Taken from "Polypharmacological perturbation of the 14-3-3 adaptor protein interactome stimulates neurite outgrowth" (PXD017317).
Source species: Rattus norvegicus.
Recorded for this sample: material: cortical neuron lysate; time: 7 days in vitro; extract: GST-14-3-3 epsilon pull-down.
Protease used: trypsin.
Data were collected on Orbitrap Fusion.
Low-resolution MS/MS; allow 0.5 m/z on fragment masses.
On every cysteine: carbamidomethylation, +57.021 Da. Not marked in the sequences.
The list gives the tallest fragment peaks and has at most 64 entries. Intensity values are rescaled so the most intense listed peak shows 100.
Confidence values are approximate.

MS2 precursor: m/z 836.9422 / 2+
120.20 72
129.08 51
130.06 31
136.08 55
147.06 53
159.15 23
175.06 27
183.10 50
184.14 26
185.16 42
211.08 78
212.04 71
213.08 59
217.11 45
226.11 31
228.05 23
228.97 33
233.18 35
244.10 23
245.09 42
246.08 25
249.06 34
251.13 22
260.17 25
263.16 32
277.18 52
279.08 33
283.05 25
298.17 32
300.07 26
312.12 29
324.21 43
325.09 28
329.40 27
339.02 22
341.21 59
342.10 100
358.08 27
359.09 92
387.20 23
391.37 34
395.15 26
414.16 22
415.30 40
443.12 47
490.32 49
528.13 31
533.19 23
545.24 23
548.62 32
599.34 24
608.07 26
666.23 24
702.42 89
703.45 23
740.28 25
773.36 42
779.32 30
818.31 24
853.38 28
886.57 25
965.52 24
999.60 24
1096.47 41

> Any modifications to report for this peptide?
No modification to report.

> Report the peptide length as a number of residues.
The peptide is 15 residues long.

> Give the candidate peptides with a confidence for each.
NPFMSPLLAPDVMLK 99%

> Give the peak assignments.
147.06: y1
260.17: y2
391.37: y3
490.32: y4
702.42: y6
773.36: y7
387.20: y7 2+
886.57: y8
999.60: y9
1096.47: y10
359.09: b3
129.08: y1-H2O
341.21: b3-H2O
342.10: b3-NH3
120.20: F immonium
703.45: y6 13C

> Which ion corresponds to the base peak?
The peak at m/z 342.10 is b3-NH3: the first 3 residues (NPF), charge 1+ after loss of ammonia.

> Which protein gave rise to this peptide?
Hormone-sensitive lipase (Lipe, P15304), residues 976 to 990.

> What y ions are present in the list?
y1, y2, y3, y4, y6, y7, y8, y9 and y10.

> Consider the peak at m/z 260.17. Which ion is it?
The ion at m/z 260.17 is y2, corresponding to the last 2 residues (LK), charge 1+.